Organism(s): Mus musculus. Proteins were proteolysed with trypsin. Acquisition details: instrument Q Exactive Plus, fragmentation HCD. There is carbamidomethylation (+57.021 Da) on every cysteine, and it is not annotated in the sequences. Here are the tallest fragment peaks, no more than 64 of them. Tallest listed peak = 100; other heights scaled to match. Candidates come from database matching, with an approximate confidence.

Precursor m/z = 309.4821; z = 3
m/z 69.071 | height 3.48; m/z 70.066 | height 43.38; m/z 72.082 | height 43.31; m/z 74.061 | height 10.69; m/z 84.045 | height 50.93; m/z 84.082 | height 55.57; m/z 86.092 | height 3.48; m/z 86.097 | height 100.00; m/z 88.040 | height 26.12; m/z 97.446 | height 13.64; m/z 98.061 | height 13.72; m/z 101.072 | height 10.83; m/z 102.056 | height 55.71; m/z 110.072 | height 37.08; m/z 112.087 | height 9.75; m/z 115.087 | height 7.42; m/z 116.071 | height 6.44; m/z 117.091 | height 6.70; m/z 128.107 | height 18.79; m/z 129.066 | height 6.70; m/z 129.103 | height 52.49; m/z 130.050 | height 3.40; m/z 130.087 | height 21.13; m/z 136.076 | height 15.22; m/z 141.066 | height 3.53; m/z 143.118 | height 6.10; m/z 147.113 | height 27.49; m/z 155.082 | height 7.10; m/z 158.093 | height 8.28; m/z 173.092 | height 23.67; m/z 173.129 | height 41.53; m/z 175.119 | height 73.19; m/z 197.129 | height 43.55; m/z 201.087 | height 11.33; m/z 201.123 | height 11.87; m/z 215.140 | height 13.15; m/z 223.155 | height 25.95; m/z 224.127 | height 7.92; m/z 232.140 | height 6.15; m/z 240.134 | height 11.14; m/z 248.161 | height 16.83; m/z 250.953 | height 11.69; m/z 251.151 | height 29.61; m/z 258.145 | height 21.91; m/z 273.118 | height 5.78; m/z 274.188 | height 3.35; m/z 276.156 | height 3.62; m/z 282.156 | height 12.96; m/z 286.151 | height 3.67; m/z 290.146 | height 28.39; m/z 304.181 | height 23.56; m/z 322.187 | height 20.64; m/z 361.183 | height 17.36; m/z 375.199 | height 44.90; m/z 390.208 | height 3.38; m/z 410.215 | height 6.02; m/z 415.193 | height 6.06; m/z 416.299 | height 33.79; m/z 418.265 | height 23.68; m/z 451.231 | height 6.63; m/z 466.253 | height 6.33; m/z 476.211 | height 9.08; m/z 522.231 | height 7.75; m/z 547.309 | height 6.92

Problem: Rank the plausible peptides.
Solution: {"HIAEDADR": "confident, 99%"}

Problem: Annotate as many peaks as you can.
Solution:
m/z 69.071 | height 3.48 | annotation none; m/z 70.066 | height 43.38 | annotation none; m/z 72.082 | height 43.31 | annotation none; m/z 74.061 | height 10.69 | annotation none; m/z 84.045 | height 50.93 | annotation E-H2O immonium; m/z 84.082 | height 55.57 | annotation none; m/z 86.092 | height 3.48 | annotation none; m/z 86.097 | height 100.00 | annotation L/I immonium; m/z 88.040 | height 26.12 | annotation D immonium; m/z 97.446 | height 13.64 | annotation none; m/z 98.061 | height 13.72 | annotation none; m/z 101.072 | height 10.83 | annotation none; m/z 102.056 | height 55.71 | annotation E immonium; m/z 110.072 | height 37.08 | annotation H immonium; m/z 112.087 | height 9.75 | annotation R-NH3 immonium; m/z 115.087 | height 7.42 | annotation none; m/z 116.071 | height 6.44 | annotation none; m/z 117.091 | height 6.70 | annotation none; m/z 128.107 | height 18.79 | annotation none; m/z 129.066 | height 6.70 | annotation none; m/z 129.103 | height 52.49 | annotation none; m/z 130.050 | height 3.40 | annotation none; m/z 130.087 | height 21.13 | annotation none; m/z 136.076 | height 15.22 | annotation none; m/z 141.066 | height 3.53 | annotation none; m/z 143.118 | height 6.10 | annotation none; m/z 147.113 | height 27.49 | annotation none; m/z 155.082 | height 7.10 | annotation none; m/z 158.093 | height 8.28 | annotation y1-NH3; m/z 173.092 | height 23.67 | annotation none; m/z 173.129 | height 41.53 | annotation none; m/z 175.119 | height 73.19 | annotation y1; m/z 197.129 | height 43.55 | annotation none; m/z 201.087 | height 11.33 | annotation none; m/z 201.123 | height 11.87 | annotation none; m/z 215.140 | height 13.15 | annotation none; m/z 223.155 | height 25.95 | annotation a2; m/z 224.127 | height 7.92 | annotation none; m/z 232.140 | height 6.15 | annotation none; m/z 240.134 | height 11.14 | annotation none; m/z 248.161 | height 16.83 | annotation none; m/z 250.953 | height 11.69 | annotation none; m/z 251.151 | height 29.61 | annotation b2; m/z 258.145 | height 21.91 | annotation none; m/z 273.118 | height 5.78 | annotation y2-NH3; m/z 274.188 | height 3.35 | annotation none; m/z 276.156 | height 3.62 | annotation none; m/z 282.156 | height 12.96 | annotation none; m/z 286.151 | height 3.67 | annotation none; m/z 290.146 | height 28.39 | annotation y2; m/z 304.181 | height 23.56 | annotation b3-H2O; m/z 322.187 | height 20.64 | annotation b3; m/z 361.183 | height 17.36 | annotation y3; m/z 375.199 | height 44.90 | annotation none; m/z 390.208 | height 3.38 | annotation none; m/z 410.215 | height 6.02 | annotation none; m/z 415.193 | height 6.06 | annotation none; m/z 416.299 | height 33.79 | annotation none; m/z 418.265 | height 23.68 | annotation none; m/z 451.231 | height 6.63 | annotation b4; m/z 466.253 | height 6.33 | annotation none; m/z 476.211 | height 9.08 | annotation y4; m/z 522.231 | height 7.75 | annotation none; m/z 547.309 | height 6.92 | annotation none